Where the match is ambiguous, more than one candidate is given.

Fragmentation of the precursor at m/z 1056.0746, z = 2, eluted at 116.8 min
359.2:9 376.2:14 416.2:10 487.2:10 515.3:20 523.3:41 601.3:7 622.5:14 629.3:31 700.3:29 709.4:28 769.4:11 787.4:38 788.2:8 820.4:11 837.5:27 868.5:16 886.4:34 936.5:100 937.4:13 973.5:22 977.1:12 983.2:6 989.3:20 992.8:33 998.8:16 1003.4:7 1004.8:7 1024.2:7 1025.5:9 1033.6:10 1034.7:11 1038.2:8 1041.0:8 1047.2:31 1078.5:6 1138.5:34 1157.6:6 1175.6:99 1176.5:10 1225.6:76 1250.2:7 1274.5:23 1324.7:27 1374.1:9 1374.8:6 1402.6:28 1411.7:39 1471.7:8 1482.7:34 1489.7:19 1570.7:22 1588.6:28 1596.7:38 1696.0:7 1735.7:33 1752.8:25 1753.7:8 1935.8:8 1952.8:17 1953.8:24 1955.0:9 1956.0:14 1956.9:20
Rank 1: (+229.16)-EGVNASVSSDVQSVFK(+229.16) (high)
Modifications: a TMT 6/10/11-plex tag on the N-terminus and a TMT 6/10/11-plex tag on K16
Molecular formula: C86[13C]8H153N21[15N]2O31
Error: +1.6 ppm
Share of listed intensity explained: 80%
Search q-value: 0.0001
From protein: Splicing factor Cactin (CACTIN, Q8WUQ7)
Position in protein: 392-407
Taxon: Homo sapiens
Order not fixed by the main ion series: S9-D10
Assignments: 936.5 y(6); 1175.6 b(10); 1225.6 y(9); 523.3 y(2); 1411.7 y(11); 787.4 b(6); 1596.7 y(13); 1138.5 y(8); 886.4 b(7); 1482.7 y(12); 1735.7 b(15); 629.3 b(4); 1047.2 precursor-18^2; 700.3 b(5); 1402.6 b(12); 1588.6 b(14); 709.4 y(4); 1324.7 y(10); 837.5 y(5); 1752.8 y(15); 1274.5 b(11); 973.5 b(8); 1570.7 b(14)-18; 515.3 b(3); 1489.7 b(13); 868.5 b(7)-18; 376.2 y(1); 622.5 y(3); 937.4 y(6)+i; 769.4 b(6)-18; 820.4 y(5)-17; 416.2 b(2); 487.2 a(3); 1176.5 b(10)+i; 359.2 b(1) or y(1)-17; 1471.7 b(13)-18; 1753.7 y(15)+i; 788.2 b(6)+i; 601.3 a(4); 1696.0 y(14); 1157.6 b(10)-18; 1374.8 a(12)

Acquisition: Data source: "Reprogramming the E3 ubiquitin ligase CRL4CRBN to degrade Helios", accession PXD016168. The sample was taken from Homo sapiens. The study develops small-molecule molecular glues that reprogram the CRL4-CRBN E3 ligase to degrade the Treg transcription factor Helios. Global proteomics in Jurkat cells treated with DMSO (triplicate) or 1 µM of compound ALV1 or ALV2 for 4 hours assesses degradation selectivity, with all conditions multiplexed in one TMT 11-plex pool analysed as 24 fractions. Recorded for this sample: run type: fraction series; strain: Jurkat; material: cells; health: T-cell acute lymphoblastic leukemia cell line; time: 4 hours; tmt channels: vehicle (DMSO) x3, ALV1 1 µM, ALV2 1 µM; fraction: 6. The digesting enzyme was trypsin. Mass spectrometer: Orbitrap Fusion Lumos. Fragmentation method: CID. Fragment tolerance: 0.5 m/z.